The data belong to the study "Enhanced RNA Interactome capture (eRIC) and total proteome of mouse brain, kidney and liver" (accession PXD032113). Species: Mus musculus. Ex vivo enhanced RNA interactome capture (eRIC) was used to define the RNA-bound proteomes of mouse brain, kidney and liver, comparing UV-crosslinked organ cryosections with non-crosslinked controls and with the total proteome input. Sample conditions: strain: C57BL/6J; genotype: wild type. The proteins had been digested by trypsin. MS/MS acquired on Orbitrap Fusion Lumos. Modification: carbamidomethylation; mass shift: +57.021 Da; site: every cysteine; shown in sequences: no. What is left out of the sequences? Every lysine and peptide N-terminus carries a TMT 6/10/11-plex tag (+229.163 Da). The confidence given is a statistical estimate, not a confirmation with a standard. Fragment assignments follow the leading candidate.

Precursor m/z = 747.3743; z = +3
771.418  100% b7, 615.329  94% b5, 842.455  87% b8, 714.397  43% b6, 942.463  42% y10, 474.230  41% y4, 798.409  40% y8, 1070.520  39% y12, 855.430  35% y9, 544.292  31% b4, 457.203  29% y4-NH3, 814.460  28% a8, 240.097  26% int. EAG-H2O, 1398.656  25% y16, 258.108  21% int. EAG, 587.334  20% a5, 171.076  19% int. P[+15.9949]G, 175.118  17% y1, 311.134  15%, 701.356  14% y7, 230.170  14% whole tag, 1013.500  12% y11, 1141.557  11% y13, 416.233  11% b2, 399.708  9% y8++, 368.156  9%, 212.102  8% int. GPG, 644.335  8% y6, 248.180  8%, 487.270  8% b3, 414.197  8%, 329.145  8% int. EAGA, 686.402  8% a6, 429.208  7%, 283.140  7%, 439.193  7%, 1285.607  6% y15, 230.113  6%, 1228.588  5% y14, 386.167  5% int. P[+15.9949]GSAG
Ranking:
1. GEAGAVGAP[+15.9949]GSAGASGPGGLP[+15.9949]GER - 75%
Observed mass: 2239.101 Da